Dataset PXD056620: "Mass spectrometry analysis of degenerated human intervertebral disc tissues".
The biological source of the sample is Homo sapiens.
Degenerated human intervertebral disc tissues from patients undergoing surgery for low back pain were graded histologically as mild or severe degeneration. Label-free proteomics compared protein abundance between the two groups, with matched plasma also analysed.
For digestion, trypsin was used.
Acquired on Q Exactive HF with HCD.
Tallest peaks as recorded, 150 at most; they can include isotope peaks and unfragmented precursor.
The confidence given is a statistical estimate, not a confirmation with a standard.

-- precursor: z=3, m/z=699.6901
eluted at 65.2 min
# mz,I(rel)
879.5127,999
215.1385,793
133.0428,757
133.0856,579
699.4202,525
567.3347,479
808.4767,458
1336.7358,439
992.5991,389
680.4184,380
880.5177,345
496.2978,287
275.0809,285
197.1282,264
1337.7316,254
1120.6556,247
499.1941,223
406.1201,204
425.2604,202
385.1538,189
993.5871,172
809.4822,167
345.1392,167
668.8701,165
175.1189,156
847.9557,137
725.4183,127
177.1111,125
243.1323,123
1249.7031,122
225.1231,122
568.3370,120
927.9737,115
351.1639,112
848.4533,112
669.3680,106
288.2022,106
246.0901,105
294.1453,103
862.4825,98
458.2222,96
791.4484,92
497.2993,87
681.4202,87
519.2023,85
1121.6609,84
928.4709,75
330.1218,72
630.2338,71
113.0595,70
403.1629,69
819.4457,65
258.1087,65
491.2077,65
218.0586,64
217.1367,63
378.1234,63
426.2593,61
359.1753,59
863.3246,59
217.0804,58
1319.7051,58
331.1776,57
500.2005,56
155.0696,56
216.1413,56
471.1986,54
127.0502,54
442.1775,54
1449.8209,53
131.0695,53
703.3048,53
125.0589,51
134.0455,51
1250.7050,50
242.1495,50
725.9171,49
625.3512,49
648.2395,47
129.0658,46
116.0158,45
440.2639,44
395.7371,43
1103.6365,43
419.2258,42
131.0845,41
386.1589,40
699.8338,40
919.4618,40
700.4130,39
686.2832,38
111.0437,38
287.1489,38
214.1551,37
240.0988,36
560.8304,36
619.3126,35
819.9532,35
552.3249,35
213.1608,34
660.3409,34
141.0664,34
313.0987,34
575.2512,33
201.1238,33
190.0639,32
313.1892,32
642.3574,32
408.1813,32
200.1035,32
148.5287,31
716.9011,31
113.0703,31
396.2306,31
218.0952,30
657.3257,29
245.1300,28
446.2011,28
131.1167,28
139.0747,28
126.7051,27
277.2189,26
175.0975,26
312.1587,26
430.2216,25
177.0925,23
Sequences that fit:
#1 ELC[Carbamidomethyl]GGMISEQIAQLAAHLR | secure, 99%
Elemental formula: C88H149N27O28S2; Monoisotopic mass: 2096.0507 Da; Share of listed intensity explained: 75%; Bonds covered: 16 of 18; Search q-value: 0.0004; Species: Homo sapiens; Observed mass: 2096.048 Da
Assigned peaks:
| m/z | ion |
|---|---|
| 879.5127 | y8 |
| 215.1385 | a2 |
| 133.0428 | immonium C(cam) |
| 567.3347 | y5 |
| 808.4767 | y7 |
| 1336.7358 | y12 |
| 992.5991 | y9 |
| 680.4184 | y6 |
| 880.5177 | y8 13C |
| 496.2978 | y4 |
| 275.0809 | internal C[Carbamidomethyl]GG |
| 1337.7316 | y12 13C |
| 1120.6556 | y10 |
| 499.1941 | b5-H2O |
| 406.1201 | internal C[Carbamidomethyl]GGM |
| 425.2604 | y3 |
| 385.1538 | b3-H2O |
| 809.4822 | y7 13C |
| 345.1392 | internal SEQ |
| 668.8701 | y12++ |
| 175.1189 | y1 |
| 847.9557 | y16++ |
| 725.4183 | y13++ |
| 243.1323 | b2 |
| 1249.7031 | y11 |
| 225.1231 | b2-H2O |
| 568.3370 | y5 13C |
| 927.9737 | y17++ |
| 848.4533 | y16++ 13C |
| 669.3680 | y12++ 13C |
| 288.2022 | y2 |
| 246.0901 | internal GGM |
| 862.4825 | y8-NH3 |
| 458.2222 | internal ISEQ |
| 791.4484 | y7-NH3 |
| 497.2993 | y4 13C |
| 681.4202 | y6 13C |
| 1121.6609 | y10 13C |
| 928.4709 | y17++ 13C |
| 630.2338 | b6-H2O |
| 403.1629 | b3 |
| 819.4457 | y15++ |
| 258.1087 | internal EQ |
| 218.0586 | internal C[Carbamidomethyl]G |
| 217.1367 | internal MI-CO |
| 359.1753 | internal GGMI |
| 217.0804 | internal SE |
| 1319.7051 | y12-NH3 |
| 500.2005 | b5-H2O 13C |
| 216.1413 | a2 13C |
| 442.1775 | b4-H2O |
| 1449.8209 | y13 |
| 134.0455 | immonium C(cam) 13C |
| 1250.7050 | y11 13C |
| 242.1495 | internal QI |
| 725.9171 | y13++ 13C |
| 625.3512 | y11++ |
| 648.2395 | b6 |
| 440.2639 | y8++ |
| 1103.6365 | y10-NH3 |
| 386.1589 | b3-H2O 13C |
| 919.4618 | y17-NH3++ |
| 214.1551 | internal QI-CO |
| 240.0988 | internal EQ-H2O |
| 560.8304 | y10++ |
| 819.9532 | y15++ 13C |
| 552.3249 | y10-NH3++ |
| 201.1238 | internal IS |
| 190.0639 | internal C[Carbamidomethyl]G-CO |
| 200.1035 | internal AQ |
| 716.9011 | y13-NH3++ |
| 396.2306 | y7-NH3++ |
| 245.1300 | internal MI |